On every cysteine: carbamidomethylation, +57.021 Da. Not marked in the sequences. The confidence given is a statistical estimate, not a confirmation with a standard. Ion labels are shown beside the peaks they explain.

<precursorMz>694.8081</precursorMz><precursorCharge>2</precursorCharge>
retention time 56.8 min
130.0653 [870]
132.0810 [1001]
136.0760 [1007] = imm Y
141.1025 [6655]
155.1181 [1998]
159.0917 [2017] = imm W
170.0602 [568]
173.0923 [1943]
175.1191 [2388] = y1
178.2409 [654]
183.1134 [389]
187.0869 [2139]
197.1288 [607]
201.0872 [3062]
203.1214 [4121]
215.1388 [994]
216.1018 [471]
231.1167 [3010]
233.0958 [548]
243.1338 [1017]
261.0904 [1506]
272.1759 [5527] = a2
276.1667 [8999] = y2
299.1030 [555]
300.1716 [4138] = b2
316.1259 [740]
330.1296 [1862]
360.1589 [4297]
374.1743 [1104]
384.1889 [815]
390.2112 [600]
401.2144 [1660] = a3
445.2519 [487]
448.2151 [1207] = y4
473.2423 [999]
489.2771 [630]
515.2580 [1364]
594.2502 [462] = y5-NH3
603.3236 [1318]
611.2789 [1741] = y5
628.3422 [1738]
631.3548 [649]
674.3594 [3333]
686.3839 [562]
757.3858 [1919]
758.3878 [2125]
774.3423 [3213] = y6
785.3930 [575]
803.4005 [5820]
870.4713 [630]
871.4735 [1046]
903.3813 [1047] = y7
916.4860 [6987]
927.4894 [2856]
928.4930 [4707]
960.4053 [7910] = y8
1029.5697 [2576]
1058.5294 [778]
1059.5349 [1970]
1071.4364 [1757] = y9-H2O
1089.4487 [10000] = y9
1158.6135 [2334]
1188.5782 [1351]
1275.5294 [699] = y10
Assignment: LWEGEYYGDTR
Confidence: almost certain, 99%
Modifications: none; Calculated monoisotopic mass: 1387.6044 Da; Precursor error: -2.0 ppm; Share of listed intensity explained: 38%; Cleavages seen: 9 of 10; Measured neutral mass: 1387.602 Da
Likely co-fragmented peptide: VMEIIEANVNTR [z=2] - b2 231.1167, b3 360.1589, y3 390.2112, b4 473.2423, y4 489.2771, y5 603.3236, y6 674.3594, y7 803.4005, y8 916.4860, y9 1029.5697, y10 1158.6135

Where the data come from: The analysed material came from Moorella thermoacetica ATCC 39073. Conditions of this sample: strain: ATCC 39073. Protease for the digest: trypsin. Recorded with HCD fragmentation (instrument: Orbitrap Fusion Lumos).